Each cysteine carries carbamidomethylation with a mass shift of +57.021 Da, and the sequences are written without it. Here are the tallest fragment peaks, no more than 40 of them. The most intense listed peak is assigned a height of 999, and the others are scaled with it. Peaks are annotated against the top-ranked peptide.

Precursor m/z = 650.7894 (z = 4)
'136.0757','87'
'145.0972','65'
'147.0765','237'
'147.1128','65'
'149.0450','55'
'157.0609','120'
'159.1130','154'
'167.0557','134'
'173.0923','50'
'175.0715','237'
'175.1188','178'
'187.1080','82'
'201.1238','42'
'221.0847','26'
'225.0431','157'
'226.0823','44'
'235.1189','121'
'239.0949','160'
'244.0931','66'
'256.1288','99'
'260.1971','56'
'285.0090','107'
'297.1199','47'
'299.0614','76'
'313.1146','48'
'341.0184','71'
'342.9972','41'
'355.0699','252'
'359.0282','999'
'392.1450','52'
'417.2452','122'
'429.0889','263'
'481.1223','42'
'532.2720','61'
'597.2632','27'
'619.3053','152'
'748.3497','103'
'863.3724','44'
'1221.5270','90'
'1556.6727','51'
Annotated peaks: 175.1188 (y1); 417.2452 (y3); 532.2720 (y4); 619.3053 (y5); 748.3497 (y6); 863.3724 (y7); 1221.5270 (y11); 1556.6727 (y14); 175.0715 (b2); 157.0609 (b2-H2O); 244.0931 (b3-H2O); 147.0765 (a2)
Proposed sequence: SSSSVTASEAHPHTPSSSDESDLER
Certainty: fairly confident, 90%
Modifications: none; Calculated monoisotopic mass: 2599.1270 Da; Protein's organism: Equus caballus; Precursor neutral mass: 2599.128 Da; Residues the ladder does not order: S3-H11, P12-T14, P15-S18, L23-E24

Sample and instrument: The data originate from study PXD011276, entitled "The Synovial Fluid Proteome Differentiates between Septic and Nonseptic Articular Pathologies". The specimen is from Equus caballus. Conditions of this sample: material: synovial fluid; health: healthy; collection: post mortem, abattoir; extract: ProteoMiner low-abundance protein enrichment, on-bead tryptic digest. Digestion: trypsin. Measured on Q Exactive.